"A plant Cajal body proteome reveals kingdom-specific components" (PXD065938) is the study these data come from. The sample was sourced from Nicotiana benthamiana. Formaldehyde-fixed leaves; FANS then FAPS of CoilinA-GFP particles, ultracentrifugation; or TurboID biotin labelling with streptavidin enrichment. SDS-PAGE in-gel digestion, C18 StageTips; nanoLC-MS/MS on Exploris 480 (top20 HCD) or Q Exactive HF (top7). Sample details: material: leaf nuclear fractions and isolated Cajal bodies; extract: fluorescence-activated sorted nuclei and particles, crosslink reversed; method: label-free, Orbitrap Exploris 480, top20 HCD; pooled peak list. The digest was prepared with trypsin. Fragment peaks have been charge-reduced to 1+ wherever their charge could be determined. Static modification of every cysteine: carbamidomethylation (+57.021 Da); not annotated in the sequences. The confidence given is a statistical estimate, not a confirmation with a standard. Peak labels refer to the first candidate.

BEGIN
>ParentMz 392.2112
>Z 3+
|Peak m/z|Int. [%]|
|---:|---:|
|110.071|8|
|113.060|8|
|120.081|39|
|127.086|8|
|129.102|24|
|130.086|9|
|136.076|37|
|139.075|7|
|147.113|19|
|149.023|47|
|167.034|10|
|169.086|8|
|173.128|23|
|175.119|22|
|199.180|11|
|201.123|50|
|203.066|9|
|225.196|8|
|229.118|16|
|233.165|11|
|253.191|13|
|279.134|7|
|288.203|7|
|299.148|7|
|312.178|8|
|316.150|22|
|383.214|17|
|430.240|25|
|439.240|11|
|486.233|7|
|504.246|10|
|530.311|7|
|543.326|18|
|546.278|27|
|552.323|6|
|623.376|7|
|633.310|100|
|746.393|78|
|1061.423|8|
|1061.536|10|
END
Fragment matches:
m/z 175.119: y1 +R
m/z 312.178: y2 +H
m/z 383.214: y3 +A
m/z 546.278: y4 +Y
m/z 633.310: y5 +S
m/z 746.393: y6 +L
m/z 430.240: y7 2+ +I
m/z 1061.536: y9 +SD
m/z 201.123: b2 +LS
m/z 316.150: b3 +D
m/z 173.128: a2
m/z 203.066: internal SD
m/z 229.118: internal DI
m/z 110.071: imm(H)
m/z 136.076: imm(Y)
Proposed sequence: LSDILSYAHR
Confidence in the match: very strong
PTMs: none; Molecular formula: C52H83N15O16; Theoretical neutral mass: 1173.6142 Da; Matched intensity: 59%; Cleavages seen: 9 of 9; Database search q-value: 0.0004; Neutral mass: 1173.612 Da; Residues the ladder does not order: none